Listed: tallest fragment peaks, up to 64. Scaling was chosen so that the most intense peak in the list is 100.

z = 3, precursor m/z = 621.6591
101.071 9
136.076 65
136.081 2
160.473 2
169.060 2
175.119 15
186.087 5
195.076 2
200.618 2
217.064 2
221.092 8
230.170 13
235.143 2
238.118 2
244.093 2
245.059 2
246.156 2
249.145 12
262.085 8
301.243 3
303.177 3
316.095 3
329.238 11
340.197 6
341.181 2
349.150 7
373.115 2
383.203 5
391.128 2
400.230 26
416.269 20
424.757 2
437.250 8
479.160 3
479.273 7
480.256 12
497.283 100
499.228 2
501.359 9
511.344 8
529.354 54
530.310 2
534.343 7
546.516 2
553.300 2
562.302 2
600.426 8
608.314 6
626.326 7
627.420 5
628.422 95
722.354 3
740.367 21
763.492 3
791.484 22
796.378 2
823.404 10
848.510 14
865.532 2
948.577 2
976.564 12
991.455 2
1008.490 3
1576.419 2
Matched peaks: 497.283 is y5, 628.422 is b4, 136.076 is Y immonium, 529.354 is b3, 400.230 is y4, 791.484 is b5, 740.367 is y7, 416.269 is b2, 175.119 is y1, 848.510 is b6, 230.170 is cleaved tag, 976.564 is b7, 249.145 is y5(2+), 480.256 is y5-17, 329.238 is b1, 823.404 is y8-64, 101.071 is Q immonium, 501.359 is a3, 511.344 is b3-18, 262.085 is int. M[+15.9949]N, 600.426 is a4, 221.092 is int. YG, 626.326 is y6, 349.150 is int. YGQ, 608.314 is y6-18, 383.203 is y4-17, 186.087 is int. GQ, 763.492 is a5, 722.354 is y7-18, 301.243 is a1, 303.177 is y3, 1008.490 is y10-64, 391.128 is int. M[+15.9949]NE, 244.093 is int. NE, 499.228 is y9-18(2+), 246.156 is y2, 200.618 is y4(2+), 373.115 is int. M[+15.9949]NE-18
Suggested sequence: [+229.1629]-VSLVYGQM[+15.9949]NEPPGAR (secure)
PTMs: a TMT 6/10/11-plex tag on the N-terminus and oxidation on M8 | Elemental formula: C78[13C]4H132N21[15N]O25S | Theoretical neutral mass: 1861.9559 Da | Mass error: -0.2 ppm | Bonds covered: 14 of 14 | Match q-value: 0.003 | Observed mass: 1861.955 Da | Order not fixed by the main ion series: none

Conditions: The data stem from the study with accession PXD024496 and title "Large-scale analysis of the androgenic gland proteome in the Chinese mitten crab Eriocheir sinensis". The sample is from Eriocheir sinensis. Proteome profiling of the androgenic gland of the Chinese mitten crab, part of a genome project that combined multiple omics to study sexual development. Androgenic gland samples from three crabs were analysed with no experimental groups. Experimental condition: material: androgenic gland. The peptides result from digestion with trypsin. How were the spectra acquired? On Q Exactive HF, using HCD.